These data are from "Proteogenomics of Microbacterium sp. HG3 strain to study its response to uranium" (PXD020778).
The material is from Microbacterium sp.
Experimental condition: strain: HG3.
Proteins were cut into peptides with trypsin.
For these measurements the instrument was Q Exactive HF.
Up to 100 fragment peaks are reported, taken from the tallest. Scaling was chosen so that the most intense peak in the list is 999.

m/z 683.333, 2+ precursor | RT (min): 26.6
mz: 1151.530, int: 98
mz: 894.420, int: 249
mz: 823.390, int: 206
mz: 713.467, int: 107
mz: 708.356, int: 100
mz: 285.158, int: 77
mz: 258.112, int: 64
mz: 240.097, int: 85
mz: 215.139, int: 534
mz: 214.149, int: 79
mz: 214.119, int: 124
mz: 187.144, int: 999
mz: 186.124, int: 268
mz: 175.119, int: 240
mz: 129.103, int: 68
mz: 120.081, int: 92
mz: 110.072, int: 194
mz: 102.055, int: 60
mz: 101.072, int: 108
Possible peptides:
1. TLEQADVDM(ox)TVK (fairly confident)
Formula: C56H96N14O23S | Calculated monoisotopic mass: 1364.6493 Da | Precursor neutral mass: 1364.651 Da
Annotation:
| m/z | ion |
|---|---|
| 708.356 | y6 |
| 823.390 | y7 |
| 894.420 | y8 |
| 1151.530 | y10 |
| 215.139 | b2 |
| 129.103 | y1-H2O |
| 187.144 | a2 |
| 101.072 | imm. Q |
| 102.055 | imm. E |